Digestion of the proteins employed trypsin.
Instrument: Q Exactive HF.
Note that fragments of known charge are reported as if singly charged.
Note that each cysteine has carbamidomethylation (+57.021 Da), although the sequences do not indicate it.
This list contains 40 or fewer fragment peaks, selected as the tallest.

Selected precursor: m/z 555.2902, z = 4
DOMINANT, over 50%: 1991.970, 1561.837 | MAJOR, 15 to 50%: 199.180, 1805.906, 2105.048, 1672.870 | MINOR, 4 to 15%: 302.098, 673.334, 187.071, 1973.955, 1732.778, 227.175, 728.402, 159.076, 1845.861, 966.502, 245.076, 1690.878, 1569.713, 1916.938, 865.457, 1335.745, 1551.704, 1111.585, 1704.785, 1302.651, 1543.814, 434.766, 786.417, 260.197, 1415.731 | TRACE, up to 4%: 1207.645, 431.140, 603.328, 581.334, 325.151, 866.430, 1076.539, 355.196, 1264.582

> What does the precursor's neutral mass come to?
Evaluating 4 × (m/z − 1.00728) gives 2217.132 Da.

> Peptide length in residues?
A total of 19 residues.

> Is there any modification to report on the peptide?
No, none.

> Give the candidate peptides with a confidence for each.
#1 LLGEDEPEKLQTHFSAYIK - 99%

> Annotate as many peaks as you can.
y2 = 260.197, y5 = 581.334, y6 = 728.402, y7 = 865.457, y8 = 966.502, y10 = 1207.645, y11 = 1335.745, y13 = 1561.837, y14 = 1690.878, y15 = 1805.906, y17 = 1991.970, y18 = 2105.048, b2 = 227.175, y13-H2O = 1543.814, y14-H2O = 1672.870, y16-H2O = 1916.938, y17-H2O = 1973.955, a2 = 199.180, internal-SA = 159.076, internal-GE = 187.071, internal-ED = 245.076, internal-GED = 302.098, internal-PEK = 355.196, internal-GEDE = 431.140

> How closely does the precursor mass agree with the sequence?
m/z calculated: 555.2902. Resulting error: 0.0 ppm.

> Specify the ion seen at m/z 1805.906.
The peak at m/z 1805.906 is assigned to y15, which represents the last 15 residues (DEPEKLQTHFSAYIK), charge 1+.

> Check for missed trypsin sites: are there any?
The missed-cleavage count is 1, with no cut after K9.

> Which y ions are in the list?
y2, y5, y6, y7, y8, y10, y11, y13, y14, y15, y17 and y18.